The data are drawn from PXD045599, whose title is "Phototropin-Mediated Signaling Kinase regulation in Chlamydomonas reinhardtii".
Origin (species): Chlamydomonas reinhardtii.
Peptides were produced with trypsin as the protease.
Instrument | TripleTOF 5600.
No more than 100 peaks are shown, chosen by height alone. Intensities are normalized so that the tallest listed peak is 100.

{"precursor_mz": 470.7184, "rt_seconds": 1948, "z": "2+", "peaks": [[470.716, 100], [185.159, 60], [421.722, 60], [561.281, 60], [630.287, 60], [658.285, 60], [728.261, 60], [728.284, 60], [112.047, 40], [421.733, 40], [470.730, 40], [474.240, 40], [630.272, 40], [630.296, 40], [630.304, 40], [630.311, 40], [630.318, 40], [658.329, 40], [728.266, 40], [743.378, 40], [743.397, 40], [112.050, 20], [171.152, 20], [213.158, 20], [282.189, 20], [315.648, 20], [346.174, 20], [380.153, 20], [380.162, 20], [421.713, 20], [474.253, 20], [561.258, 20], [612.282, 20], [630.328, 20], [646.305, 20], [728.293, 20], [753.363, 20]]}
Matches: {"VLS(+79.97)SQNGR": "85%", "VLSS(+79.97)QNGR": "10%"}
Positional isomers that this scan does not fully resolve.
PTMs: phosphorylation on S3
Chemical formula: C34H62N13O16P
Theoretical neutral mass: 939.4175 Da
Error: +5.0 ppm
Matched intensity: 31%
Neutral mass: 939.422 Da
Matched peaks (best match): 470.716 is parent++ | 561.281 is y5+ | 421.733 is parent-H3PO4++ | 474.240 is y4+ | 630.296 is y6-H3PO4+ | 728.266 is y6+ | 743.378 is y7-H3PO4+ | 213.158 is b2+ | 315.648 is y6-H3PO4++ | 380.162 is b3+